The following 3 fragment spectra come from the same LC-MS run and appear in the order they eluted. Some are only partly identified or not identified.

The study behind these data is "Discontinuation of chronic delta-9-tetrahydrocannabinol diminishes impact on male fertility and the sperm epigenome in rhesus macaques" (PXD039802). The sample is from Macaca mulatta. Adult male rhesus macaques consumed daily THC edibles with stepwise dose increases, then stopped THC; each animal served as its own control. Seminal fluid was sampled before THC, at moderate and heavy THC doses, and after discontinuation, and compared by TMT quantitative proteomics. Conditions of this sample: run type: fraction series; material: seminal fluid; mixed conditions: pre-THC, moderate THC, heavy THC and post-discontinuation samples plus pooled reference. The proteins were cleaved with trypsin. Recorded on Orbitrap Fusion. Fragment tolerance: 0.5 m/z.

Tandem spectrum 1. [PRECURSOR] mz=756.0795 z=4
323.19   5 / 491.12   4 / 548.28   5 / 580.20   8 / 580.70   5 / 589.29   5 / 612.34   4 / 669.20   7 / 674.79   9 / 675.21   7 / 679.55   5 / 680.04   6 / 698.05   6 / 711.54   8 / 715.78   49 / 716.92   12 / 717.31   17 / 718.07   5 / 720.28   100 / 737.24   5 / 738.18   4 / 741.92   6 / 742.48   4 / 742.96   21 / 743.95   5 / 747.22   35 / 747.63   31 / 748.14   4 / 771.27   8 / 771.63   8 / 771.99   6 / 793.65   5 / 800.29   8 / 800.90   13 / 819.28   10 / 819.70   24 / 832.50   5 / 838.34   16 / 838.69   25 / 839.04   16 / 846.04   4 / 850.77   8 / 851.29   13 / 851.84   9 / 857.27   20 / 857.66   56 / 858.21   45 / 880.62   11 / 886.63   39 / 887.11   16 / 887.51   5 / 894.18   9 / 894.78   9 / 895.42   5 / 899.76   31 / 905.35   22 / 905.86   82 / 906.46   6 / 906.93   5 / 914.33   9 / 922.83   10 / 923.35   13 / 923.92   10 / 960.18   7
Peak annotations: y9 = 857.27, y10 +G = 914.33, y20²⁺ = 851.29, y21²⁺ +S = 894.18, y22²⁺ +G = 923.35, b3 +(tmtpro)-GSY = 612.34, b18²⁺ = 832.50
Potential peptides: {"(tmtpro)-GSYGSGGGSYGSGGGGGGHGSYGSGSSSGGYR": "high, 90%"}
Backbone bonds with an ion: 7 of 31 | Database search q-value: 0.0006 | Species: Macaca mulatta

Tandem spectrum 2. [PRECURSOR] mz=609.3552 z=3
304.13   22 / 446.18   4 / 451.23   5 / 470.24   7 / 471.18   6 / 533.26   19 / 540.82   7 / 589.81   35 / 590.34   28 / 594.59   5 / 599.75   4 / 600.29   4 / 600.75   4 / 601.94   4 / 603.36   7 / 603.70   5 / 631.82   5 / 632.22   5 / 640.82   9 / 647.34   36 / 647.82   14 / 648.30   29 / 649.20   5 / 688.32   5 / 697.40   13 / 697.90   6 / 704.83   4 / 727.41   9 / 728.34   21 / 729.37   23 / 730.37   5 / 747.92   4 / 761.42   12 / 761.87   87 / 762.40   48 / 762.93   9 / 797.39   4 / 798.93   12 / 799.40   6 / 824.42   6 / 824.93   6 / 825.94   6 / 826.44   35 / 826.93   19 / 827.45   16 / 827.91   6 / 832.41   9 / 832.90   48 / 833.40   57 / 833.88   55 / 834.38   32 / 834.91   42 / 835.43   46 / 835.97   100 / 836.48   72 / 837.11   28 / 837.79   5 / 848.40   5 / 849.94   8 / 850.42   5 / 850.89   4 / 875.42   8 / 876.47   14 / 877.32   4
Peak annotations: y2 +ER = 304.13, y7²⁺ = 589.81, y8²⁺ +D = 647.82, y9²⁺ +D = 704.83, b2 +(tmtpro)-LD = 533.26, b4²⁺ +DK(tmtpro) = 540.82, b6²⁺ +VT = 640.82, b7²⁺ +L = 697.40, b8²⁺ +E = 761.87, b9²⁺ +E = 826.44, y6-H2O = 728.34, y6-NH3 = 729.37, y6-NH3+i = 730.37
Potential peptides: {"(tmtpro)-LDDK(tmtpro)VTLEER": "very high, 99%"}
Backbone bonds with an ion: 8 of 9 | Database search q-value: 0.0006

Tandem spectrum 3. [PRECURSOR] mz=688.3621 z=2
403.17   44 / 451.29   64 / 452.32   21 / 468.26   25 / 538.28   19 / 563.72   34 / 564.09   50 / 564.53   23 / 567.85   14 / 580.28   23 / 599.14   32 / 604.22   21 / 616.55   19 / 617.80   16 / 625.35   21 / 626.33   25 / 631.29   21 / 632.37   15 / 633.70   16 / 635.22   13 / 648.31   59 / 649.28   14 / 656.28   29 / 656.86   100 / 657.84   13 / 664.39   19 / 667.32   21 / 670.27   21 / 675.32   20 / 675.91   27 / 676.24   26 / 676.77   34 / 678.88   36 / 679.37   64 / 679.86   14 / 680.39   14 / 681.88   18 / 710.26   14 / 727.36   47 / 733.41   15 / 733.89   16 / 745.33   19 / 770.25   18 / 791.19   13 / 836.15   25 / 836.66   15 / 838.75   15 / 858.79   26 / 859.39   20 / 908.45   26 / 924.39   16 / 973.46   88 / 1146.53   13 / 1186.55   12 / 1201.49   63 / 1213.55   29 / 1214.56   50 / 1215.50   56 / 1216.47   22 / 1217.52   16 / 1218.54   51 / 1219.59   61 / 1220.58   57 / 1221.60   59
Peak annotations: y3 +LDR = 403.17, y6 +LND = 745.33, y7 +Y = 908.45, b1 +(tmtpro)-Y = 468.26, b2 +Y = 631.29, b5 +LND = 973.46, b7 +LD = 1201.49, precursor-H2O²⁺ = 679.37
Potential peptides: {"(tmtpro)-YYLNDLDR": "moderate, 80%"}